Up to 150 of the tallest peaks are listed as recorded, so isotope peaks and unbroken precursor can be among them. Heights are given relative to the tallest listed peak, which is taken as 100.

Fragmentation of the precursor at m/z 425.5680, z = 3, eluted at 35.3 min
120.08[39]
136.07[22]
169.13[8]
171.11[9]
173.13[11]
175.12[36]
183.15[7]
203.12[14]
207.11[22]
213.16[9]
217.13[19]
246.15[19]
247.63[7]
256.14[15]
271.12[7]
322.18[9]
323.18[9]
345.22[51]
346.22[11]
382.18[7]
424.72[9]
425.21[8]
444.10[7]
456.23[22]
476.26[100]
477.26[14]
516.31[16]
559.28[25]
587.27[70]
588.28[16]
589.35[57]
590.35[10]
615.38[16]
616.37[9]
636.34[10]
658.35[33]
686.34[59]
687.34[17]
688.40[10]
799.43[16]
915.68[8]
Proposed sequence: MRPAMVLMVAR (99%)
Mods: none; Formula: C54H99N17O12S3; Calculated mass: 1273.6821 Da; Precursor mass error: +0.0 ppm; Matched intensity: 58%; Bonds covered: 7 of 10; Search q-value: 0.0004; Order not shown by the fragments: M1-A4
Ion assignments: internal VA = 171.11, y1 = 175.12, internal VL = 213.16, y2 = 246.15, b2-NH3 = 271.12, y3 = 345.22, y3+i = 346.22, b4 = 456.23, y4 = 476.26, y4+i = 477.26, a5 = 559.28, b5 = 587.27, a6 = 658.35, b6 = 686.34, b6+i = 687.34, b7 = 799.43

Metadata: Peptides were produced with trypsin as the protease. Acquisition details: instrument Orbitrap Exploris 480, fragmentation HCD.